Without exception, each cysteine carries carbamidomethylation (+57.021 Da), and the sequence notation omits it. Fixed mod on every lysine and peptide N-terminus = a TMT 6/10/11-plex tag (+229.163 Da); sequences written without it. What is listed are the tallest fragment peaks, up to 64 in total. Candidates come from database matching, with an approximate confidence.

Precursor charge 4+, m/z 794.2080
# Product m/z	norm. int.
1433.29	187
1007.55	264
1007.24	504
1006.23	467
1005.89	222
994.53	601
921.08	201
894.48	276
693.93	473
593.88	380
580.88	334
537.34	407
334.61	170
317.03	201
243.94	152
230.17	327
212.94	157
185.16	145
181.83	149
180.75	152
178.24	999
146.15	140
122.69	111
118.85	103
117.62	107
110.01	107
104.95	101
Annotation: y5++ (537.34) | y6++ (593.88) | y11++ (894.48) | b4++ (580.88) | b6++ (693.93) | b11++ (994.53) | intact tag (230.17)
Match: KDTKPEPMEEDLPENKK [90%]
Mods: only the fixed ones; Error: +0.0 ppm; Matched intensity: 38%; Bonds covered: 4 of 16; Organism: Felis catus; Residues whose order the peaks leave open: K1-K4, P5-E6, P7-D11, P13-K17

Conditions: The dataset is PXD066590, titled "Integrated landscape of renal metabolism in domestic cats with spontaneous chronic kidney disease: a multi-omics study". Sample origin: Felis catus. Sample conditions: material: kidney cortex. Proteins were proteolysed with trypsin. For these measurements the instrument was Orbitrap Fusion Lumos.